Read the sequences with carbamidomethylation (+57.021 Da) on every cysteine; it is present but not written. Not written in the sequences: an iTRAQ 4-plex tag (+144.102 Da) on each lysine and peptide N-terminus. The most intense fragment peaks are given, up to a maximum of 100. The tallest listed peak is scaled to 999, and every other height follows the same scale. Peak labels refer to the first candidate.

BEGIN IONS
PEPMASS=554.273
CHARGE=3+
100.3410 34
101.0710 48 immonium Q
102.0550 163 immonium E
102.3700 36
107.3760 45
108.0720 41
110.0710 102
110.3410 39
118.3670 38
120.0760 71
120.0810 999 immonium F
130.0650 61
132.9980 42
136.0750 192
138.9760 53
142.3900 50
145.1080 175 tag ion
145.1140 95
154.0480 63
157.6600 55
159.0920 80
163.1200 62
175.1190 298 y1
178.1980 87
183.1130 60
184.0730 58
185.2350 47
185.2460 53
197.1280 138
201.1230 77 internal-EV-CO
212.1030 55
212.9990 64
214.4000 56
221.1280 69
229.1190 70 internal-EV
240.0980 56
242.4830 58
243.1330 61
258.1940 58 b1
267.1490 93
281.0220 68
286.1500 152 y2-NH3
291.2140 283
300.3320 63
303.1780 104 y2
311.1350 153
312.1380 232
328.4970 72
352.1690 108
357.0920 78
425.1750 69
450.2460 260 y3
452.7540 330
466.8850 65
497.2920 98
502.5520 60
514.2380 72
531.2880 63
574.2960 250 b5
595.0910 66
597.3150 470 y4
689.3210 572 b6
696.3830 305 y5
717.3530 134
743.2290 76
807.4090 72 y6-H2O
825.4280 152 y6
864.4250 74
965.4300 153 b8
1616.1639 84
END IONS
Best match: LGSGN[+0.9840]DFEVFFQR
Probability: 95%
Modified residues: deamidation on N5 | Molecular formula: C73[13C]3H109N18[15N]O23 | Bonds covered: 9 of 12 | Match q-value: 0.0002 | From protein: Glutamate carboxypeptidase 2 (Folh1, O35409) | Residues: 517-529 | Taxon: Mus musculus | Measured neutral mass: 1659.797 Da | Order not fixed by the main ion series: G2-N5

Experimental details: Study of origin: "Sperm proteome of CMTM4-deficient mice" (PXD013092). Sample origin: Mus musculus. Experimental condition: material: sperm; itraq mix: Cmtm4 knockout and wild type. Proteins were cut into peptides with trypsin. Instrument | Q Exactive.